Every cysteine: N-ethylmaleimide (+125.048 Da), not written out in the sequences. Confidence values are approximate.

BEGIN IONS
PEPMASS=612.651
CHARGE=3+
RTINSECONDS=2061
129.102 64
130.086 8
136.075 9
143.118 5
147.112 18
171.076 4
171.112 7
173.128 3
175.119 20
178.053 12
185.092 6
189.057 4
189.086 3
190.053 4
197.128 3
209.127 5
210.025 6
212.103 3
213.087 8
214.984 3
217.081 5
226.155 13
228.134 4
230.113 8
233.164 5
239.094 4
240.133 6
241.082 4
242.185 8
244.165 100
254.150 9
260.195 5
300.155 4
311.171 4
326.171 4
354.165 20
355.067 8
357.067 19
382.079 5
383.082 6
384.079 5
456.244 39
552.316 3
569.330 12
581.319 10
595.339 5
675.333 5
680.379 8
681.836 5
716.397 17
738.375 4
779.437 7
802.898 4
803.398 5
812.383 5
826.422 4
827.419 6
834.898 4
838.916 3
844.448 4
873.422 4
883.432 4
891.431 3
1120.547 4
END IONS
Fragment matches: {"129.102": "y1-H2O", "130.086": "y1-NH3", "147.112": "y1", "226.155": "y2-H2O", "242.185": "b2", "244.165": "y2", "326.171": "internal-IPD", "456.244": "y4", "569.330": "y5", "716.397": "y6", "827.419": "y7-NH3", "844.448": "y7", "873.422": "b9-H2O", "891.431": "b9", "1120.547": "b11"}
Leading candidate: IKSESTSGTTQFIPDPK (prob. 0.99)
PTMs: none
Chemical formula: C80H130N20O29
Explained intensity: 50%
Backbone bonds with an ion: 8 of 16
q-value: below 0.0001
Order not shown by the fragments: I1-K2, S3-T9, P14-D15

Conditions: This sample is of Rattus norvegicus origin. Conditions of this sample: material: cardiac mitochondria; treatment: ex vivo ischemia-reperfusion; medium: hyperglycemic Krebs-Henseleit buffer. Peptides were produced with trypsin as the protease. These spectra were measured on Q Exactive HF.